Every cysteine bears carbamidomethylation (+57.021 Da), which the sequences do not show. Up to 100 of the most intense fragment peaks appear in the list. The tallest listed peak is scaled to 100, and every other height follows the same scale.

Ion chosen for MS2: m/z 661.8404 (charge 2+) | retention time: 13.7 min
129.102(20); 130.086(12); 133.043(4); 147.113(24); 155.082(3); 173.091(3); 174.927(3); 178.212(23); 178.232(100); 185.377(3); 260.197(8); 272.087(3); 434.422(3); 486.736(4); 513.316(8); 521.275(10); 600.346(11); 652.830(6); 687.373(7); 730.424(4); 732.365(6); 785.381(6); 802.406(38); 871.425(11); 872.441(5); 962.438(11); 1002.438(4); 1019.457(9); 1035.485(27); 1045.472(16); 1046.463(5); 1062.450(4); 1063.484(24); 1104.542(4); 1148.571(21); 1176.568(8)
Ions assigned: y1 = 147.113 | y2 = 260.197 | y4 = 521.275 | b5 = 513.316 | b6 = 600.346 | b7 = 687.373 | b8 = 802.406 | b9 = 962.438 | b10 = 1063.484 | b11 = 1176.568 | y1-18 = 129.102 | y1-17 = 130.086 | y10-18 = 1035.485 | y11-18 = 1148.571 | b8-17 = 785.381 | b10-18 = 1045.472 | b10-17 = 1046.463 | parent-18^2+ = 652.830 | internal AT-18 = 155.082 | internal AT = 173.091 | Imm-C(cam) = 133.043
Proposed peptide: RIATASSDCTIK [high, 99%]
Modifications: only the fixed ones; Formula: C53H95N17O20S; Calculated monoisotopic mass: 1321.6660 Da; Precursor error: +0.2 ppm; Matched intensity: 60%; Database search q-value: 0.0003; From protein: Protein transport protein SEC13 homolog B (SEC13B, O64740); Organism: Arabidopsis thaliana; Precursor neutral mass: 1321.666 Da

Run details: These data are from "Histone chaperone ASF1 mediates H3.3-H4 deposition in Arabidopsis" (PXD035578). Sample species: Arabidopsis thaliana. Recorded for this sample: strain: Col-0; method: IP-MS, 140 min gradient, Orbitrap. Peptides were produced with trypsin as the protease. The technique used to fragment the peptides was HCD.